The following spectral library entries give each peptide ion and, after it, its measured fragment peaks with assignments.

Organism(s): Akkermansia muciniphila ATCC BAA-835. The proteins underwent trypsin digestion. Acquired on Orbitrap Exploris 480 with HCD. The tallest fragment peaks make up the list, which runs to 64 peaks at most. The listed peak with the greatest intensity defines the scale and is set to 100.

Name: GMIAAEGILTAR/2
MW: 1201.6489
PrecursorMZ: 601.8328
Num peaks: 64
100.162 2
100.171 3
104.053 2 M immonium
113.071 12
115.087 2 internal-AA-CO
129.102 4
143.081 3 internal-AA
155.081 2 internal-TA-H2O
157.134 5 internal-IA-CO
161.074 16 a2
173.093 2 internal-TA
175.119 6 y1
185.129 7 internal-IA
189.069 24 b2
199.181 2
215.085 2
217.136 2
246.157 3 y2
255.146 4
257.133 5
258.108 2 internal-AEG
260.107 3
302.153 28 b3
328.168 2
330.178 2 y3-NH3
331.142 5
345.195 3 a4
347.204 11 y3
368.230 3
373.190 8 b4
384.186 2
399.204 2
416.233 3 a5
442.232 2
444.227 4 b5
460.185 2
460.288 19 y4
488.230 3
545.273 2
546.290 2
547.296 2
573.374 8 y5
630.394 59 y6
675.343 2
741.428 4 y7-H2O
759.436 56 y7
764.922 3
812.466 2 y8-H2O
830.473 83 y8
830.677 2
837.950 3
838.464 2
846.483 3
861.421 2
863.424 2
878.409 2
883.503 2 y9-H2O
901.510 100 y9
902.741 2
918.454 2
919.445 2
975.448 4
976.463 2
1014.592 17 y10
Confidence in the match: 0.99

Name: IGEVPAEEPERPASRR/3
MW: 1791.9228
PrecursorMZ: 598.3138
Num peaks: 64
102.055 3 E immonium
104.053 4
110.071 3
129.102 11
130.086 5
147.112 9
169.097 4
171.112 9 b2
175.090 3
175.119 10 y1
216.134 5
234.145 15
256.128 4 internal-PAS
260.106 3
272.164 3
286.139 4 internal-GEV
290.149 11
300.155 20 b3
310.175 9
341.703 3
371.227 4 a4
381.213 7 b4-H2O
384.224 3
399.225 3 b4
402.234 21
425.218 5
465.575 10
477.759 4
484.772 4 y8 2+
514.286 4
528.282 13
549.293 4 y9 2+
570.828 4
584.825 11
584.995 7
593.667 16
619.820 8
620.310 4
625.802 4
627.847 4
632.841 4
633.333 3
641.846 100
649.333 4 y11 2+
667.843 4
676.376 3
684.390 17
688.853 9 y12-H2O 2+
689.354 14 y12-H2O 2+ isotope
697.860 58 y12 2+
698.376 85
731.840 7
746.915 4
747.395 6 y13 2+
768.432 3
779.365 3
782.432 17
795.872 6
811.927 4
825.949 7
831.396 6
840.426 11 y15 2+
1220.607 4
1221.595 3
Confidence in the match: 0.99

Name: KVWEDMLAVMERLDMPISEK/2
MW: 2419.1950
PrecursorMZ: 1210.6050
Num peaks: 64
110.071 12
120.081 16
129.102 54 y1-H2O
134.573 17
136.076 26
173.129 16
240.135 14
244.165 15
254.150 16
332.127 21
363.189 24 y3
468.246 18
486.253 15
573.326 54 y5
613.304 15
658.315 17 b5
704.366 34 y6
731.375 64
789.369 12 b6
851.411 12
887.475 12
902.448 29 b7
973.487 23 b8
990.000 13
1000.523 12
1001.029 16
1072.542 17 b9
1073.542 34
1083.054 14
1083.531 15
1088.539 16
1094.570 13
1097.024 22 y18 2+
1122.089 12
1137.562 13 b19 2+
1138.017 13
1143.571 17
1143.906 100
1144.242 69
1144.574 26
1146.558 22 y19 2+
1154.583 13
1175.612 12
1189.599 13
1190.617 17
1201.609 24 prec-H2O 2+
1202.100 52 prec-NH3 2+
1204.941 22
1218.615 19
1227.157 20
1227.659 40
1228.624 26
1279.176 14
1279.648 23
1282.618 14
1306.862 12
1307.249 12
1313.655 17
1348.650 25 y11
1381.003 12
1447.746 14 y12
1518.756 12 y13
1716.851 21 b14
1847.865 13 b15
Confidence in the match: 0.99